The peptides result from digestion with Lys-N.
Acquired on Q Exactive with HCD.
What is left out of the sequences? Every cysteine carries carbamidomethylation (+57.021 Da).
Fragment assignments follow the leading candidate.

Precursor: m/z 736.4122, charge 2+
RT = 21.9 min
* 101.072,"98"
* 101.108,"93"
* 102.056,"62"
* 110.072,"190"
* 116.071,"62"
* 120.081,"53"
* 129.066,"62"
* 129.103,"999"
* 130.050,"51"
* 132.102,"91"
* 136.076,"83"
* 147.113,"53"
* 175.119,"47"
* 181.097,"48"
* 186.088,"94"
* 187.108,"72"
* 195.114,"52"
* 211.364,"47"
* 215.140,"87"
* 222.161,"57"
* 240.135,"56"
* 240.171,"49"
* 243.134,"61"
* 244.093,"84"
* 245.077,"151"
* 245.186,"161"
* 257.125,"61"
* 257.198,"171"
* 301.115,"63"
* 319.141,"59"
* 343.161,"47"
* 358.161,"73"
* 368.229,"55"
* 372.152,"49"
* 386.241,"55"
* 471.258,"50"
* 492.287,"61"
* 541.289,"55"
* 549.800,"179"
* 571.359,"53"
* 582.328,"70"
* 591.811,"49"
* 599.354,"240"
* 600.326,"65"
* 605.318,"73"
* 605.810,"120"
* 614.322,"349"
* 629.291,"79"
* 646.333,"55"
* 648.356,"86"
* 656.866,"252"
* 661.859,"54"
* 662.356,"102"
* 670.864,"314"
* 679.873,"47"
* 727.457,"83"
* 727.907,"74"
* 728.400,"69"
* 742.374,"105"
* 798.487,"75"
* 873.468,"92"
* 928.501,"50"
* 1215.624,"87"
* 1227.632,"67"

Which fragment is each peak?
b11++ 614.32
b12++ 670.86
b5 599.35
b10++ 549.80
b2 257.20
y2 245.19
int. DE 245.08
b11-NH3++ 605.81
b12-NH3++ 662.36
Imm-Q 101.07
int. GQ 186.09
a1 101.11
y8 873.47
y1 132.10
int. EL-CO 215.14
y11 1215.62
int. EN 244.09
b7 798.49
int. DEL 358.16
b11-H2O++ 605.32
b5-NH3 582.33
b11 1227.63
int. GQD 301.12
Imm-E 102.06
int. AG 129.07
int. EL 243.13
int. AGQ 257.13
b9++ 492.29
b10-NH3++ 541.29
b3 386.24
b3-H2O 368.23
b12-H2O++ 661.86
a5 571.36
int. KENV 471.26
b2-NH3 240.17
int. AGQD 372.15
int. ENV 343.16

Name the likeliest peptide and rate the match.
KKENVKAGQDELL
Match confidence: high
Not ruled out: none

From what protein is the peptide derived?
Fructose-bisphosphate aldolase (A0A1I8GQU2), residues 317 to 329; number of other genes with the same peptide: 1.

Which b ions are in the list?
b2, b3, b5, b7, b9, b10, b11 and b12.

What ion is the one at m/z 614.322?
What appears at m/z 614.322 is b11++, namely the first 11 residues (KKENVKAGQDE), charge 2+.

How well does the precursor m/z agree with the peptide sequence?
Compared with the calculated m/z (736.4094), the error amounts to +3.8 ppm.